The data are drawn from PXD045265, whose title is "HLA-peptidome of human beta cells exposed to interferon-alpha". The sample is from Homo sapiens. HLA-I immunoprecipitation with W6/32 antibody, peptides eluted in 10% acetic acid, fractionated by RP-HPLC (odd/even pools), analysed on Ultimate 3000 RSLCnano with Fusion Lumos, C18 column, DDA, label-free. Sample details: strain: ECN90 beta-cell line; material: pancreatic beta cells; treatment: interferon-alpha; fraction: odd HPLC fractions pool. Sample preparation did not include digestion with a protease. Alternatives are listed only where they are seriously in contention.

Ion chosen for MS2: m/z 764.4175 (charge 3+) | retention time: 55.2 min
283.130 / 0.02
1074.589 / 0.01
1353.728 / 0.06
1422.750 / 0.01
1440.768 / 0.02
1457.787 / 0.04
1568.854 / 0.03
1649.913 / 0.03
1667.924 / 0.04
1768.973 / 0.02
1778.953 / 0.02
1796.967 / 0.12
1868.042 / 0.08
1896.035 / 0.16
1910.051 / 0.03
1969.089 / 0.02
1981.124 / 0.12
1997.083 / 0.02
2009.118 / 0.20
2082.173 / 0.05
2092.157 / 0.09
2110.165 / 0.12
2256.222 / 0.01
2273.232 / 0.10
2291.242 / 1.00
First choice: KRRDQIQAELDSKVEVLTY (90%)
Modified residues: none
Matched intensity: 90%
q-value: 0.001
Species: Homo sapiens
Measured neutral mass: 2290.231 Da
Annotation: y2 283.13; b11 1353.73; b12-H2O 1422.75; b12 1440.77; b13 1568.85; b14-H2O 1649.91; b14 1667.92; a15 1768.97; b15-H2O 1778.95; b15 1796.97; a16 1868.04; b16 1896.04; a17 1981.12; b17 2009.12; a18 2082.17; b18-H2O 2092.16; b18 2110.17; prec 2291.24